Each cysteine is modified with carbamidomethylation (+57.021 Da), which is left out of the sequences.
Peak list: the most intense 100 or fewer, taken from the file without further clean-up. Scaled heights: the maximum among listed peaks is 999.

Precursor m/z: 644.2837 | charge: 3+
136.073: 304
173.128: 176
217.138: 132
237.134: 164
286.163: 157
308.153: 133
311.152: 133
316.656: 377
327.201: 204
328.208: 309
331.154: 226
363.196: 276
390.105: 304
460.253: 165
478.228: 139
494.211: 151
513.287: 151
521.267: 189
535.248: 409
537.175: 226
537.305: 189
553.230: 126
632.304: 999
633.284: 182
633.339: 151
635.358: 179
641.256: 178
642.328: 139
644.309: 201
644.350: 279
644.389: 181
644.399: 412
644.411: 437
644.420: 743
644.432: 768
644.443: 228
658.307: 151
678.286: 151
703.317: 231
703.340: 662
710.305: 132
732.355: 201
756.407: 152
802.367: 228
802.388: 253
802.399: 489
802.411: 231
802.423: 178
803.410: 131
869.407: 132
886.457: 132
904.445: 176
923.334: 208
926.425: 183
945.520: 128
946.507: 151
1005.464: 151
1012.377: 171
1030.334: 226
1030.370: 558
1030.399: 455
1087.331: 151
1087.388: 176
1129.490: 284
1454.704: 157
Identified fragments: 136.073 Imm-Y, 316.656 y6²⁺, 363.196 y3, 478.228 y4, 494.211 b4, 535.248 y5, 537.175 internal FCND, 632.304 y6, 703.340 y7, 802.411 y8, 803.410 y8+i, 1012.377 b8-H2O, 1030.370 b8
ID: LGCYFCNDVVAPGDSTR (confidence 99%)
Mods: only the fixed ones
Calculated mass: 1929.8349 Da
Error: -2.9 ppm
Bond coverage: 8 of 16
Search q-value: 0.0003
From protein: Ubiquitin-like modifier-activating enzyme ATG7 (ATG7, O95352)
Species: Homo sapiens

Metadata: The sample analysed here came from Homo sapiens. The peptides result from digestion with trypsin. The spectra were recorded on TripleTOF 5600.